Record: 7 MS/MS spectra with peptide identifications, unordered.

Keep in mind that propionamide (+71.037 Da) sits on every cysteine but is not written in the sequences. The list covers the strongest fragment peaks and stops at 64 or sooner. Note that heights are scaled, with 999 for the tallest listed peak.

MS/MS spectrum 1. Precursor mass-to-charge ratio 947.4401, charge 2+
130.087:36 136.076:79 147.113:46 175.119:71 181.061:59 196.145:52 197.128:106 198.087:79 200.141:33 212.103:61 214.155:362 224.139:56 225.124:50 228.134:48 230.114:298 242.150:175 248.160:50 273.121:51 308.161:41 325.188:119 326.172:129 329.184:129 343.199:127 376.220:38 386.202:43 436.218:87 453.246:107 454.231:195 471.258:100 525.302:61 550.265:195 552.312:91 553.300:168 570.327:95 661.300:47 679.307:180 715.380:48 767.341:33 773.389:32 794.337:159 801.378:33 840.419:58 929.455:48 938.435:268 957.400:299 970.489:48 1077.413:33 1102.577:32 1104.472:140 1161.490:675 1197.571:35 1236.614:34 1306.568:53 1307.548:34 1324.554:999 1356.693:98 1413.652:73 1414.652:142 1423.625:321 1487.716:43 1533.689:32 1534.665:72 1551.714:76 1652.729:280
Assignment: QITQVYGFYDECQTK
Confidence in the match: 99%
Modifications: only the fixed ones
Monoisotopic mass: 1892.8615 Da
Share of listed intensity explained: 81%
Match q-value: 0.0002
Order taken from the database: Q1-I2
Marked peaks: 1324.554 = y(10); 1161.490 = y(9); 214.155 = a(2); 1423.625 = y(11); 957.400 = y(7); 230.114 = internal TQ; 1652.729 = y(13); 938.435 = parent-H2O 2+; 454.231 = b(4)-NH3; 550.265 = y(4); 679.307 = y(5); 242.150 = b(2); 553.300 = b(5)-NH3; 794.337 = y(6); 1104.472 = y(8); 326.172 = b(3)-NH3; 329.184 = internal TQV; 343.199 = b(3); 325.188 = b(3)-H2O; 453.246 = b(4)-H2O; 471.258 = b(4); 570.327 = b(5); 552.312 = b(5)-H2O; 136.076 = imm(Y); 1534.665 = y(12)-NH3; 212.103 = internal TQ-H2O; 224.139 = b(2)-H2O; 248.160 = y(2); 225.124 = b(2)-NH3; 228.134 = internal QV; 715.380 = b(6)-H2O; 661.300 = y(5)-H2O; 147.113 = y(1); 376.220 = y(3); 130.087 = y(1)-NH3; 767.341 = y(12)-H2O 2+; 200.141 = internal QV-CO; 773.389 = b(7)-NH3

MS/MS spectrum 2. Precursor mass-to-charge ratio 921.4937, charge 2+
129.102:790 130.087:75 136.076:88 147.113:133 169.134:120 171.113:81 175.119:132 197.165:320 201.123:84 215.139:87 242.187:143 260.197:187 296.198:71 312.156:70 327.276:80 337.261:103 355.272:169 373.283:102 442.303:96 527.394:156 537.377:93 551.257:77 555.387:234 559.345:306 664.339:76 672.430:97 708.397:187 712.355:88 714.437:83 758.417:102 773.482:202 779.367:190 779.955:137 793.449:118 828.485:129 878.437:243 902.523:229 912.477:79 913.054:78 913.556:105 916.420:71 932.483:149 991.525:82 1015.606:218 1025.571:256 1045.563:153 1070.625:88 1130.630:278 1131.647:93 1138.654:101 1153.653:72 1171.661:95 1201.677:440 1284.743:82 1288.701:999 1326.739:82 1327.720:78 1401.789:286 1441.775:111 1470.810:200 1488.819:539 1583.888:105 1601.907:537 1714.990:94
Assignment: FGPVDSTLGFLPWHIR
Confidence in the match: 90%
Modifications: none
Monoisotopic mass: 1840.9624 Da
Share of listed intensity explained: 9%
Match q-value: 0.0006
Order taken from the database: F1-V4, S6-T7, G9-L11, P12-I15
Marked peaks: 1025.571 = y(8); 708.397 = y(5); 175.119 = y(1); 1441.775 = y(12); 1138.654 = y(9); 1326.739 = y(11); 912.477 = parent-H2O 2+

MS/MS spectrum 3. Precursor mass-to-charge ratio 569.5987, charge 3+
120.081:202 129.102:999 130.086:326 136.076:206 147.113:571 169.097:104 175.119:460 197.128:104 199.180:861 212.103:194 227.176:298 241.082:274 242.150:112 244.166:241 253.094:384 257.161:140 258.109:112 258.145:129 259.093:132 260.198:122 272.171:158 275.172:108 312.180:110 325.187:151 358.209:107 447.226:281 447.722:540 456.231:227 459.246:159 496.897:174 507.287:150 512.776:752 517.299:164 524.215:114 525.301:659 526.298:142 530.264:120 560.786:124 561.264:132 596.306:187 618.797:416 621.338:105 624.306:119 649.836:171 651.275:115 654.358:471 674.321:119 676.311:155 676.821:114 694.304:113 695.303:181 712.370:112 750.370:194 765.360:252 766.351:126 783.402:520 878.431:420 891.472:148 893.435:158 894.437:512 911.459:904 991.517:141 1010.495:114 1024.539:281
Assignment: AFHDPESAQQHFHR
Confidence in the match: 90%
Modifications: none
Monoisotopic mass: 1705.7710 Da
Share of listed intensity explained: 13%
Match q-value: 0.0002
Order taken from the database: A1-F2, P5-E6, S7-Q10
Marked peaks: 175.119 = y(1); 618.797 = y(10) 2+; 120.081 = imm(F); 596.306 = y(4); 496.897 = y(12) 3+; 459.246 = y(3); 676.311 = y(11) 2+; 561.264 = y(9)-H2O 2+; 1010.495 = y(8); 312.180 = y(2)

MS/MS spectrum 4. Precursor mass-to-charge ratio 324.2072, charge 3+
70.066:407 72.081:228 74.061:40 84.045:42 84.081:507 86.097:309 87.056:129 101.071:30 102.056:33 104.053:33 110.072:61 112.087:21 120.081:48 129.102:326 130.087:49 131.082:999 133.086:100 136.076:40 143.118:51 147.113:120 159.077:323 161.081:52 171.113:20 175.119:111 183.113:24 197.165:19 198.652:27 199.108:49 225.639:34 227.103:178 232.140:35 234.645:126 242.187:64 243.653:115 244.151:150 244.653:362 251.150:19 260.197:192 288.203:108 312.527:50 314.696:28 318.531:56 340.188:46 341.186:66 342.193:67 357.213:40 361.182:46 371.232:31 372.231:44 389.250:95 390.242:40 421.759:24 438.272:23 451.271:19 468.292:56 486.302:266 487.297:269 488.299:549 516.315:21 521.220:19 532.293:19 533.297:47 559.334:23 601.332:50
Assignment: KLKDPTLR
Confidence in the match: 99%
Modifications: none
Monoisotopic mass: 969.5971 Da
Share of listed intensity explained: 32%
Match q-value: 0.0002
Order taken from the database: none
Marked peaks: 84.081 = imm(K-NH3); 70.066 = imm(P); 86.097 = imm(L/I); 486.302 = y(4); 234.645 = b(4)-NH3 2+; 243.653 = y(4) 2+; 175.119 = y(1); 288.203 = y(2); 389.250 = y(3); 242.187 = b(2); 468.292 = y(4)-H2O; 318.531 = parent-NH3 3+; 601.332 = y(5); 74.061 = imm(T); 357.213 = internal LKD; 421.759 = y(7) 2+; 112.087 = imm(R-NH3)

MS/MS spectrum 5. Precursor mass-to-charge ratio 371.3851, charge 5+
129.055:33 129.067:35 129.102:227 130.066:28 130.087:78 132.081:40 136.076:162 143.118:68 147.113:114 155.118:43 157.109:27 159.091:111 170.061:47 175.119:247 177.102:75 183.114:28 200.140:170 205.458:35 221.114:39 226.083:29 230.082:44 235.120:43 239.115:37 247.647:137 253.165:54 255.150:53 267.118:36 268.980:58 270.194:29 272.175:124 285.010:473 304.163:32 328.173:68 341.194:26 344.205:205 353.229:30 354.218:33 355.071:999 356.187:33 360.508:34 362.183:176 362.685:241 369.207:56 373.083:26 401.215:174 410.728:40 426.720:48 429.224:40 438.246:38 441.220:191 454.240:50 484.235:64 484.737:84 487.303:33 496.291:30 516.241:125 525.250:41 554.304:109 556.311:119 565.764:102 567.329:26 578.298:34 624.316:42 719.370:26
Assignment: VTHTGQVYDDKDYRR
Confidence in the match: 90%
Modifications: none
Monoisotopic mass: 1851.8864 Da
Share of listed intensity explained: 15%
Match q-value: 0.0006
Order taken from the database: V1-Q6, K11-D12, Y13-R14
Marked peaks: 175.119 = y(1); 136.076 = imm(Y); 247.647 = y(3) 2+; 565.764 = y(8) 2+; 484.235 = y(7) 2+; 369.207 = y(5) 2+; 426.720 = y(6) 2+; 624.316 = b(6); 183.114 = b(2)-H2O; 157.109 = y(1)-H2O

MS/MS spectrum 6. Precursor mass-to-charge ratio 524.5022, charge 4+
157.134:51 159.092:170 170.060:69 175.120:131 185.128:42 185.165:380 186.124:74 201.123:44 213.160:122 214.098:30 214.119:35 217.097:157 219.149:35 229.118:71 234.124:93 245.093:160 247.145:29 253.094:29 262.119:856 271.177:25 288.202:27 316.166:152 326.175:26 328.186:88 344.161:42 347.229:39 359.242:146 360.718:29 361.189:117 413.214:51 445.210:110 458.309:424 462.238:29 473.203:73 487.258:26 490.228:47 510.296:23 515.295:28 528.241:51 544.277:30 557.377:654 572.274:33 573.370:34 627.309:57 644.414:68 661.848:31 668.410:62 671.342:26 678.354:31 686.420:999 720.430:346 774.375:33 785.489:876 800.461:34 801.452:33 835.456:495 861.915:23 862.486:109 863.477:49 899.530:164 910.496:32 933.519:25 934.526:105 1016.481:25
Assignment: WWDNLNHLNQFVDHEK
Confidence in the match: 90%
Modifications: none
Monoisotopic mass: 2093.9708 Da
Share of listed intensity explained: 5%
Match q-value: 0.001
Order taken from the database: D3-L8, N9-Q10, H14-K16
Marked peaks: 159.092 = imm(W); 627.309 = y(5); 528.241 = y(4); 413.214 = y(3); 774.375 = y(6); 1016.481 = y(8); 861.915 = y(14) 2+

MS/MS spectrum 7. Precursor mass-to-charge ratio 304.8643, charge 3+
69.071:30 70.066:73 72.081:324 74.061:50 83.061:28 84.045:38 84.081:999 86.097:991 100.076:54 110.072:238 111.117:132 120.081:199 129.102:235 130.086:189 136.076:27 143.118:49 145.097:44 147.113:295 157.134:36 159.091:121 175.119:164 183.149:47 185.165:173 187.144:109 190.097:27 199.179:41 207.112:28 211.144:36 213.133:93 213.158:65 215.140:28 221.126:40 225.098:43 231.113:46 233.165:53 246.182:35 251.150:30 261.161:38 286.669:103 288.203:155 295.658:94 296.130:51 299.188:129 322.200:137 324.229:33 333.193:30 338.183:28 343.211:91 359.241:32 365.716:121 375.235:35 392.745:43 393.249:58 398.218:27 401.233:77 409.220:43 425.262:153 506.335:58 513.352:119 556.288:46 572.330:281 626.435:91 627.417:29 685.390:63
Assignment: KVLFHLR
Confidence in the match: 99%
Modifications: none
Monoisotopic mass: 911.5705 Da
Share of listed intensity explained: 60%
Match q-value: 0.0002
Order taken from the database: none
Marked peaks: 84.081 = imm(K-NH3); 86.097 = imm(L/I); 72.081 = imm(V); 572.330 = y(4); 110.072 = imm(H); 120.081 = imm(F); 185.165 = internal VL-CO; 175.119 = y(1); 288.203 = y(2); 425.262 = y(3); 299.188 = parent-NH3 3+; 286.669 = y(4) 2+; 213.133 = y(3) 2+; 343.211 = y(5) 2+; 213.158 = internal VL; 233.165 = internal LF-CO; 392.745 = y(6) 2+; 261.161 = internal LF; 211.144 = b(2)-NH3; 324.229 = b(3)-NH3; 251.150 = internal HL; 398.218 = internal LFH

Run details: Sample source (organism): Homo sapiens. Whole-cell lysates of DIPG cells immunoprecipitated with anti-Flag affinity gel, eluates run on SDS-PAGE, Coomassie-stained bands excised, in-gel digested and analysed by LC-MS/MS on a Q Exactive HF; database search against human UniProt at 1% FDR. Sample conditions: material: anti-Flag immunoprecipitate from whole-cell lysate; extract: Flag affinity pull-down, SDS-PAGE gel bands. Cleavage enzyme: trypsin. Setup: Q Exactive HF, HCD.